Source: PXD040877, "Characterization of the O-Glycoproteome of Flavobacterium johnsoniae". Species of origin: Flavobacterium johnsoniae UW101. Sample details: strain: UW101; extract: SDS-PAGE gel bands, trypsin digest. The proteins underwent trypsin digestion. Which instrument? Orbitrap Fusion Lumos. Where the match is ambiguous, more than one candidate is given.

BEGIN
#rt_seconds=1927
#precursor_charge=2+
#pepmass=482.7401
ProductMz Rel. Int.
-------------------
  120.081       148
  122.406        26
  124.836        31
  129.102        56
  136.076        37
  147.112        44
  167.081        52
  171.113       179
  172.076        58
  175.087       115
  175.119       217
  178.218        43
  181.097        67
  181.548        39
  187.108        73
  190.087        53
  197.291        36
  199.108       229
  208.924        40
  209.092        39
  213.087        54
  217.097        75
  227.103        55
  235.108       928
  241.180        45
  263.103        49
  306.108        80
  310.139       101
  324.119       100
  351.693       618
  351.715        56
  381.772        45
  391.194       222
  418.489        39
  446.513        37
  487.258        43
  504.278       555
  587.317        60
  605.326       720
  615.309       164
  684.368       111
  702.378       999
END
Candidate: DFPTLTDR
ID confidence: very strong
Modified residues: none
Molecular formula: C42H65N11O15
Precursor error: -0.5 ppm
Matched intensity: 76%
Bonds covered: 5 of 7
Protein: Uncharacterized protein (Fjoh_0601, A5FMD1)
Protein positions: 1255-1262
Organism: Flavobacterium johnsoniae
Neutral mass: 963.466 Da
Residues the ladder does not order: D1-F2, T6-D7
Ion assignments: 702.378 y6, 235.108 a2, 605.326 y5, 351.693 y6²⁺, 504.278 y4, 199.108 internal PT, 391.194 y3, 175.119 y1, 171.113 internal PT-CO, 120.081 immonium F, 684.368 y6-H2O, 181.097 internal PT-H2O, 587.317 y5-H2O, 263.103 b2